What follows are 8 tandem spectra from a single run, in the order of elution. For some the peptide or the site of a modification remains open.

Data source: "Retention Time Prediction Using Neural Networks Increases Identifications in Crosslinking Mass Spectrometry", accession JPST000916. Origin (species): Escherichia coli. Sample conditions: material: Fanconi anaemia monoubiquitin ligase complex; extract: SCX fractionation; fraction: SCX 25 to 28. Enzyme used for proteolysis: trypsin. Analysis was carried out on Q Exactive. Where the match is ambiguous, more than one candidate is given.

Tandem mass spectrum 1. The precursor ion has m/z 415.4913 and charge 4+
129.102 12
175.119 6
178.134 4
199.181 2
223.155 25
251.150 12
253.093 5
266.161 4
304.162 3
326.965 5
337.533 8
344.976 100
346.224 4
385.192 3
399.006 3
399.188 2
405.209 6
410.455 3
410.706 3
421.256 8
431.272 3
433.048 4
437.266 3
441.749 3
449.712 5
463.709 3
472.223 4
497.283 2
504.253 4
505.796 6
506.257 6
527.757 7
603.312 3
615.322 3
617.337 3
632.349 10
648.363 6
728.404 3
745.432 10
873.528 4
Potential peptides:
1. HILGLDHKISNQRK (99%)
Error: -0.9 ppm
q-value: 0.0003
Labelled peaks: 129.102 is y1-H2O, 223.155 is a2, 251.150 is b2, 337.533 is y8+++, 346.224 is b3-H2O, 421.256 is b4, 431.272 is y3, 437.266 is y7++, 497.283 is y8-NH3++, 505.796 is y8++, 615.322 is y5-NH3, 632.349 is y5, 648.363 is y11++, 728.404 is y6-NH3, 745.432 is y6, 873.528 is y7

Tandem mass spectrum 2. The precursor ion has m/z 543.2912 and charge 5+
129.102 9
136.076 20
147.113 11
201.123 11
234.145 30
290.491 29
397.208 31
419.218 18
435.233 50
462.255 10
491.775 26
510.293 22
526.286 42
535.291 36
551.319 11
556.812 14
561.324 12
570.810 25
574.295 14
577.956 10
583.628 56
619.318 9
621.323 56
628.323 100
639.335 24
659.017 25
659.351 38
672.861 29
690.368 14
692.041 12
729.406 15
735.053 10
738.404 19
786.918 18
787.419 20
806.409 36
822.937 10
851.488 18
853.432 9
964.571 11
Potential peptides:
1. RKPERSDLSADINEHLIVELYSK (99%)
Error: -1.7 ppm
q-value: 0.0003
Labelled peaks: 129.102 is y1-H2O, 136.076 is imm Y, 147.113 is y1, 201.123 is internal LS, 234.145 is y2, 290.491 is b7+++, 397.208 is y3, 419.218 is b11+++, 435.233 is b7++, 491.775 is b8++, 510.293 is y4, 526.286 is b9-H2O++, 535.291 is b9++, 551.319 is y9++, 570.810 is b10++, 583.628 is b15+++, 619.318 is b11-H2O++, 621.323 is b16+++, 628.323 is b11++, 639.335 is y5, 659.017 is b17+++, 659.351 is b17+++ 13C, 672.861 is y11++, 692.041 is b18+++, 729.406 is y12++, 735.053 is b19+++, 738.404 is y6, 786.918 is y13++, 787.419 is y13++ 13C, 806.409 is b14++, 851.488 is y7, 964.571 is y8

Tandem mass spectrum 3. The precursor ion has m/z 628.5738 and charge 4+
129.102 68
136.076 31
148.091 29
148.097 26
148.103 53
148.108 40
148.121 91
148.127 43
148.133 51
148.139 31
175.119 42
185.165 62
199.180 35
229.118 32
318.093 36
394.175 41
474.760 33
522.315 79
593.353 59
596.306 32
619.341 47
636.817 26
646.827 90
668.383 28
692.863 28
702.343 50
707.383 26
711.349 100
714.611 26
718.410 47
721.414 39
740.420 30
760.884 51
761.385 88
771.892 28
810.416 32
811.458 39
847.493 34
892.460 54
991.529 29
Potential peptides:
1. IIVM(ox)YAGQVVETGDAHAIFHAPR (90%)
Error: -3.1 ppm
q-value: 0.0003
Labelled peaks: 136.076 is imm Y, 175.119 is y1, 199.180 is a2, 474.760 is y8++, 596.306 is y11++, 646.827 is y12++, 702.343 is y13-H2O++, 707.383 is b6, 711.349 is y13++, 740.420 is y6, 760.884 is y14++, 761.385 is y14++ 13C, 810.416 is y15++, 811.458 is y7, 892.460 is b8, 991.529 is b9

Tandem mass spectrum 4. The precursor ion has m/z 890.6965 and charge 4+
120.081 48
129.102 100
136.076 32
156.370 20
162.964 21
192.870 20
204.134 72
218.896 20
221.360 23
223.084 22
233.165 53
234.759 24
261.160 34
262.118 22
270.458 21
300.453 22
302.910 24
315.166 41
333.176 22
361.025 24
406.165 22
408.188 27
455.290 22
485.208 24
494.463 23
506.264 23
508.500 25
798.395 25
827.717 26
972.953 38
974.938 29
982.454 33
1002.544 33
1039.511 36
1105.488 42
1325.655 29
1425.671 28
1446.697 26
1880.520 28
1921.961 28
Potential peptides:
1. IFNTNHAFC(cam)LETEKGAEIVVHM(ox)GIDTVALEGK (60%)
Labelled peaks: 120.081 is imm F, 129.102 is y1-H2O, 204.134 is y2, 233.165 is a2, 261.160 is b2, 315.166 is y3-H2O, 333.176 is y3, 798.395 is b7, 972.953 is b17-H2O++, 1002.544 is y10, 1105.488 is b9

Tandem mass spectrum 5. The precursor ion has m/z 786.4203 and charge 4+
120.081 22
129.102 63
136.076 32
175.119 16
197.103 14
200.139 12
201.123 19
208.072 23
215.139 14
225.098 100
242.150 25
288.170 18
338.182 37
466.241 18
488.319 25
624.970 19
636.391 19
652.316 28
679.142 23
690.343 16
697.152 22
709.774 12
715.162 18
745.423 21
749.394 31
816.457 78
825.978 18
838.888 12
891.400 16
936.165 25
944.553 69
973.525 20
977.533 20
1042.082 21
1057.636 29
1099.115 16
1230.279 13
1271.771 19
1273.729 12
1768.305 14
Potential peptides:
1. SHIQFYDGIKTSDIHETIIKAAADLISR (90%)
Error: +2.0 ppm
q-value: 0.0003
Labelled peaks: 120.081 is imm F, 136.076 is imm Y, 175.119 is y1, 197.103 is a2, 200.139 is internal KA, 201.123 is internal IS, 215.139 is internal TI, 225.098 is b2, 242.150 is internal IQ, 338.182 is b3, 466.241 is b4, 488.319 is y4, 636.391 is y12++, 745.423 is y7, 816.457 is y8, 825.978 is y15++, 891.400 is b7, 944.553 is y9, 973.525 is y26+++, 977.533 is y18++, 1057.636 is y10, 1271.771 is y12

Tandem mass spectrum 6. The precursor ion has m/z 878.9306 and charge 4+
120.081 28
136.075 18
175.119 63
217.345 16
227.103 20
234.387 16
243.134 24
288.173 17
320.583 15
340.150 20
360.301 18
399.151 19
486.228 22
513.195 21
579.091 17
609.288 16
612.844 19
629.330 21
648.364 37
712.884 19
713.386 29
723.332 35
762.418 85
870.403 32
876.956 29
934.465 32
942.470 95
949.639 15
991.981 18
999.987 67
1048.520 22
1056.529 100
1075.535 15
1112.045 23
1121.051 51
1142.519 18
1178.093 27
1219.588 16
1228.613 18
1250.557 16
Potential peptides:
1. NPGDEPIFTSTLELDMNDVEASLAGPKRPQDR (90%)
Error: +1.2 ppm
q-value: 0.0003
Labelled peaks: 120.081 is imm F, 175.119 is y1, 227.103 is internal EP, 243.134 is internal LE, 399.151 is internal PGDE, 513.195 is b5, 609.288 is internal PGDEPI, 612.844 is y11++, 648.364 is y12++, 712.884 is y13++, 713.386 is y13++ 13C, 723.332 is b7, 762.418 is y14++, 870.403 is b8, 876.956 is y16++, 942.470 is y17++, 999.987 is y18++, 1056.529 is y19++, 1112.045 is y20-H2O++, 1121.051 is y20++

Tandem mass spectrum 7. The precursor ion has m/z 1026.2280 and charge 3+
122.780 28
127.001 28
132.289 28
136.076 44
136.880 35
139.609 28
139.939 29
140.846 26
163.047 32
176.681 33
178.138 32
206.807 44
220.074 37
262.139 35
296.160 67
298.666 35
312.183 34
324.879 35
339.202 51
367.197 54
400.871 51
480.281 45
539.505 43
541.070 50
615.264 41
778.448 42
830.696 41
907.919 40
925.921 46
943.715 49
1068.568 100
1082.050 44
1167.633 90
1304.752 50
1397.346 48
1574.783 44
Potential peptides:
1. (pyro)-QALAILQGLKADVVTYNQVTDVQILHDK (90%)
Error: +0.6 ppm
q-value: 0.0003
Labelled peaks: 136.076 is imm Y, 262.139 is y2, 296.160 is b3, 339.202 is a4, 367.197 is b4, 480.281 is b5, 778.448 is b8, 1068.568 is y9, 1167.633 is y10, 1304.752 is b13

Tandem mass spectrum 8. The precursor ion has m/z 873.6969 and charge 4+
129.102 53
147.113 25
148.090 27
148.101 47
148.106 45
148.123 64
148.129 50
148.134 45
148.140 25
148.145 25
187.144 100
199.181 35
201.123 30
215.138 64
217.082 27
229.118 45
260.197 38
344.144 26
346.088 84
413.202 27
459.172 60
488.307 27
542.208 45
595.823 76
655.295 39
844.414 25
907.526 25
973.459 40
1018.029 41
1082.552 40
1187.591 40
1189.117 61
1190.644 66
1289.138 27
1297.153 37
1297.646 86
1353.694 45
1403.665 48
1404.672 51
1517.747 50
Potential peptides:
1. IDDDLTLLSETLEEVLRSSGDPADQKYVELK (90%)
Error: +0.5 ppm
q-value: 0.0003
Labelled peaks: 129.102 is y1-H2O, 147.113 is y1, 201.123 is a2, 229.118 is b2, 260.197 is y2, 344.144 is b3, 346.088 is internal DDD, 459.172 is b4, 488.307 is y4, 595.823 is y10++, 655.295 is b6-H2O, 907.526 is y7, 1189.117 is y21++, 1190.644 is y10, 1297.153 is y23++, 1297.646 is y23++ 13C, 1353.694 is y24++